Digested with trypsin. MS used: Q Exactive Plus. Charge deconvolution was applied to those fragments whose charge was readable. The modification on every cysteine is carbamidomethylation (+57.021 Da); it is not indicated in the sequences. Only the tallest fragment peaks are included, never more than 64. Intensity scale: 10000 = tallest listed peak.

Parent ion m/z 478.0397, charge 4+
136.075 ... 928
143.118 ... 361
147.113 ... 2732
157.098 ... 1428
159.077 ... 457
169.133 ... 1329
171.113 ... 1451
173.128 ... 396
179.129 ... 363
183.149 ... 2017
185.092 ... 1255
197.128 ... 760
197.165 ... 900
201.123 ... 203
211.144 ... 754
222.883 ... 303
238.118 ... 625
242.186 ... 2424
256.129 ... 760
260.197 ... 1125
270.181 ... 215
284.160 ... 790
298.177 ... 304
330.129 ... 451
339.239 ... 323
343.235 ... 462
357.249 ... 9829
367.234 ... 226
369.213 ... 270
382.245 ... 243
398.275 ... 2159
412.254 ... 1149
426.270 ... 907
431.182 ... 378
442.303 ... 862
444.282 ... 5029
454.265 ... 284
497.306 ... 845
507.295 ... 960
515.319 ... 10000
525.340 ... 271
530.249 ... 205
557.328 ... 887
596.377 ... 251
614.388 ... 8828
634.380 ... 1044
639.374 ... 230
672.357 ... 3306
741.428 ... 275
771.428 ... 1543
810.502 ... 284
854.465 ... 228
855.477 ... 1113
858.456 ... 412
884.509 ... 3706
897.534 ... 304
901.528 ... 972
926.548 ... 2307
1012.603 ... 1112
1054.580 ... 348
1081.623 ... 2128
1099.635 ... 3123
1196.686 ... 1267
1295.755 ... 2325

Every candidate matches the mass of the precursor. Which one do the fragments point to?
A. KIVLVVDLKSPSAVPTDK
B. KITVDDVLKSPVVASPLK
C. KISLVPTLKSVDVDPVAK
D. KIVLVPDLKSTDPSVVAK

Final answer: B, KITVDDVLKSPVVASPLK. Matched b and y ions per candidate: 2 for A, 20 for B, 3 for C and 2 for D.

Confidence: almost certain, 99%
Matched peaks:
147.113 → y1
260.197 → y2
357.249 → y3
179.129 → y3 2+
444.282 → y4
515.319 → y5
614.388 → y6
810.502 → y8
897.534 → y9
242.186 → b2
343.235 → b3
442.303 → b4
557.328 → b5
672.357 → b6
771.428 → b7
884.509 → b8
1012.603 → b9
1099.635 → b10
1196.686 → b11
1295.755 → b12
339.239 → y3-H2O
426.270 → y4-H2O
497.306 → y5-H2O
596.377 → y6-H2O
1081.623 → b10-H2O
639.374 → b12-H2O 2+
143.118 → int(VA-CO)
157.098 → int(SP-CO)
159.077 → int(AS)
169.133 → int(PV-CO)
171.113 → int(VA)
173.128 → int(TV-CO)
183.149 → int(PL-CO)
185.092 → int(SP)
197.128 → int(PV)
201.123 → int(TV)
211.144 → int(PL)
238.118 → int(ASP-H2O)
256.129 → int(ASP)
270.181 → int(VVA)
284.160 → int(SPV)
298.177 → int(SPL)
330.129 → int(VDD)
367.234 → int(PVVA)
369.213 → int(ASPL)
412.254 → int(KSPV)
454.265 → int(PVVAS)